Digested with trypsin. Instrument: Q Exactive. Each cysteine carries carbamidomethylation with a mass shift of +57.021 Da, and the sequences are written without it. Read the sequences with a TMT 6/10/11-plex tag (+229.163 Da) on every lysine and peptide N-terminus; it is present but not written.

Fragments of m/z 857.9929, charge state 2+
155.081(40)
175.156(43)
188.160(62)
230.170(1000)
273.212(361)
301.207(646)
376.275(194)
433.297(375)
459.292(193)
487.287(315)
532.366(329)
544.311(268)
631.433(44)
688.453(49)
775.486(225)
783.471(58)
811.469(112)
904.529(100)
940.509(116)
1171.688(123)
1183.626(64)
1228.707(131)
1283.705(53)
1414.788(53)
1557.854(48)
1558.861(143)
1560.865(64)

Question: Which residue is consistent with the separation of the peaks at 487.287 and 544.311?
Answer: The peaks are 57.024 apart, matching glycine (G) with residue mass 57.021.

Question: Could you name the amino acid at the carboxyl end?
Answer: K, that is, lysine.

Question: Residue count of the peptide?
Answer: Length: 13 residues.

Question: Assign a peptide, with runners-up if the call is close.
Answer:
#1 AWGPGLESGVVGK [99%]

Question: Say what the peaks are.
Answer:
155.081 → internal-GP
230.170 → intact tag
273.212 → a1
301.207 → b1
376.275 → y1
433.297 → y2
459.292 → a2
487.287 → b2
532.366 → y3
544.311 → b3
631.433 → y4
688.453 → y5
775.486 → y6
783.471 → a6
811.469 → b6
904.529 → y7
940.509 → b7
1171.688 → y10
1183.626 → b10
1228.707 → y11
1414.788 → y12